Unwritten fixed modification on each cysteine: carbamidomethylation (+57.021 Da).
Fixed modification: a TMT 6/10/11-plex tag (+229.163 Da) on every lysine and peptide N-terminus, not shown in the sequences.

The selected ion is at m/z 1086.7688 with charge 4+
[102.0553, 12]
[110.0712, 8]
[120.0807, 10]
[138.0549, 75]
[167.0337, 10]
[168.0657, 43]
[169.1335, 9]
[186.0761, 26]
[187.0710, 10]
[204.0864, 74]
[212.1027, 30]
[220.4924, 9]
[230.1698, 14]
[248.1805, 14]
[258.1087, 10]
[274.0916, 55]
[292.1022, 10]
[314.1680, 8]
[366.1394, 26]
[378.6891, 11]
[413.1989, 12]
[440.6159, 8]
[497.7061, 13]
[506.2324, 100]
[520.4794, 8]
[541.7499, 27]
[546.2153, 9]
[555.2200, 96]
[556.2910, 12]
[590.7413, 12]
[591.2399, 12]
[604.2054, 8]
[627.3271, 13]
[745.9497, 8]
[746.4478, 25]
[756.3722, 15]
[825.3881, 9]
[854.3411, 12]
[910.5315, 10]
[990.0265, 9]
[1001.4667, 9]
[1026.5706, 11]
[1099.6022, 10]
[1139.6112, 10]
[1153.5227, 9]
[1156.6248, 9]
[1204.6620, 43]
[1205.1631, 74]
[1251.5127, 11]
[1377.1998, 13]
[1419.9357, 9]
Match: GAES[Phospho]AES[Phospho]ADAAIMNNDPNFTETIDESKKEWLI (confidence 60%)
What each peak is: 745.9497 y8++ | 910.5315 y11++ | 1204.6620 y16++ | 854.3411 b6 | 556.2910 b4-H3PO4 | 627.3271 b5-H3PO4 | 756.3722 b6-H3PO4 | 1251.5127 b11-H3PO4 | 102.0553 immonium E | 120.0807 immonium F | 230.1698 intact tag | 1205.1631 y16++ isotope

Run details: The biological material was derived from Mus musculus. Sample details: method: TMT labelled, phosphopeptide enrichment, LC-MS/MS. Digestion enzyme: trypsin. Fragmentation type: HCD.